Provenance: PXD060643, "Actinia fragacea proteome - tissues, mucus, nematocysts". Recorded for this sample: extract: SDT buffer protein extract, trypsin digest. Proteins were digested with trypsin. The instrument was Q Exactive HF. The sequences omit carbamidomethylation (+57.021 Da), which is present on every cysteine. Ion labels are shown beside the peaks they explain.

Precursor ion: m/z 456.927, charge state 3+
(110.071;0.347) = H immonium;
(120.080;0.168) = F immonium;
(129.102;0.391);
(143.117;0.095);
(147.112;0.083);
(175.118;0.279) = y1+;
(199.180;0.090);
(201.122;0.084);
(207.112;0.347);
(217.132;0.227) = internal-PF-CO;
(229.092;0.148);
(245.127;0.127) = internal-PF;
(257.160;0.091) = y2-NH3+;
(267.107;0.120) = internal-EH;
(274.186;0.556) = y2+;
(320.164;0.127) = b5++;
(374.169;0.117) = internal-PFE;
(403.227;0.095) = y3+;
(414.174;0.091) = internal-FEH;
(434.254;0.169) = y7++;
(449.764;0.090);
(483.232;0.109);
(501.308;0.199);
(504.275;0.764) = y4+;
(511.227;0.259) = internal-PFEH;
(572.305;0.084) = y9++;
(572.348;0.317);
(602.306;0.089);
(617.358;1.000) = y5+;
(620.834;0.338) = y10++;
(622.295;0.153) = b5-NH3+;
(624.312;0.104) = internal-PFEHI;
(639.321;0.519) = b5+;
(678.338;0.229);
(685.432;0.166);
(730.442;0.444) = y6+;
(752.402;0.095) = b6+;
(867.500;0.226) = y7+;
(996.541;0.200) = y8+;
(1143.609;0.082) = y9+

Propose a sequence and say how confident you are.
KPFEHIITEVR, 0.99

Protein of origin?
Enoyl-CoA hydratase, mitochondrial (LOC116298439, A0A6P8IBE5, Actinia tenebrosa), residues 35 to 45.